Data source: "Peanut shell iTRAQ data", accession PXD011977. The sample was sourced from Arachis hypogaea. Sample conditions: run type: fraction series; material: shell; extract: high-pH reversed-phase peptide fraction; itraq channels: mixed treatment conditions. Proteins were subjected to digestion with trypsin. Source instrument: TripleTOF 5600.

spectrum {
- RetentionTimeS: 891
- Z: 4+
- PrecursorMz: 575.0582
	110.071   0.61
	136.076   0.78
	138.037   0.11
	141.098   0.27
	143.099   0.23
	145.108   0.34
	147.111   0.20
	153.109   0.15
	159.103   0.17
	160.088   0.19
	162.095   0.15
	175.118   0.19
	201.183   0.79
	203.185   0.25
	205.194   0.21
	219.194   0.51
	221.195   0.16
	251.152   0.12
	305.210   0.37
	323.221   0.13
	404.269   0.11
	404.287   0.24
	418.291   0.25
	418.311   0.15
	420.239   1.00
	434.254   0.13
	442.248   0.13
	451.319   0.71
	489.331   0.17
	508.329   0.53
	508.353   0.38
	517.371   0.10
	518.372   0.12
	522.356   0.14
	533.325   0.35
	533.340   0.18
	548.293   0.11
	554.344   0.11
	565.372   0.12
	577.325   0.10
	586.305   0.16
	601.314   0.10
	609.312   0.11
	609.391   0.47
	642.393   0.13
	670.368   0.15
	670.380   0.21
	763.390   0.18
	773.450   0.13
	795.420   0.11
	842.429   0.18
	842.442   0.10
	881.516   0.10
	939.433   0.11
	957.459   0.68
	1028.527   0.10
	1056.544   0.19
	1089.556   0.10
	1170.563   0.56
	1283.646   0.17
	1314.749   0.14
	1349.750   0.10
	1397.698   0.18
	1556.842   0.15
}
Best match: (+304.21)-DIHGN(+0.98)DVNLNQYTGK(+304.21)
Conf.: 0.98
Calculated mass: 2296.1909 Da; Precursor mass error: +5.6 ppm; Share of listed intensity explained: 46%; Bond coverage: 12 of 14; Protein's organism: Arachis hypogaea; Measured neutral mass: 2296.204 Da
Peak identities: imm(H) at 110.071, imm(Y) at 136.076, int IH at 251.152, intact tag at 305.210, b1 at 420.239, y5-NH3++ at 442.248, y1 at 451.319, b2 at 533.325, y3 at 609.391, a3 at 642.393, b3 at 670.380, b11++ at 763.390, b5 at 842.429, b6-H2O at 939.433, b6 at 957.459, a7 at 1028.527, b7 at 1056.544, b8 at 1170.563, b9 at 1283.646, b10 at 1397.698